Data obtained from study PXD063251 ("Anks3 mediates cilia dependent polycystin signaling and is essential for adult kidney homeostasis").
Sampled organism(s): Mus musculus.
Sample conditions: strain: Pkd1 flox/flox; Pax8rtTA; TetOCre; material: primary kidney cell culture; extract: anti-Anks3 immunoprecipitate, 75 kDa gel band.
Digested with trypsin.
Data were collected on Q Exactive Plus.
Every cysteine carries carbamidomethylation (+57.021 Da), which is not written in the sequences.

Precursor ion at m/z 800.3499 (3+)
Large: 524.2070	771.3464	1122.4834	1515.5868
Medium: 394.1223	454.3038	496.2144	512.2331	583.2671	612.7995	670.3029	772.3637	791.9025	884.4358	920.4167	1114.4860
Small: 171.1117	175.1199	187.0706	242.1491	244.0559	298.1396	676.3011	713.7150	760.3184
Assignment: DAEAHPWLSDYDDLTSASYDK
ID confidence: 0.99
Competing matches: n/a
Elemental formula: C105H147N25O40
Theoretical neutral mass: 2398.0237 Da
Protein match: Peroxisomal targeting signal 1 receptor (Pex5, O09012)
Location: 304-324
Organism: Mus musculus
Precursor neutral mass: 2398.028 Da
Order taken from the database: D1-A2, E3-H5, P6-L8, S9-D10, S18-K21
Ions assigned:
m/z 512.2331: y4
m/z 583.2671: y5
m/z 670.3029: y6
m/z 771.3464: y7
m/z 884.4358: y8
m/z 1114.4860: y10
m/z 187.0706: b2
m/z 524.2070: b5
m/z 920.4167: b8
m/z 1122.4834: b10
m/z 1515.5868: b13
m/z 496.2144: a5
m/z 394.1223: internal DYD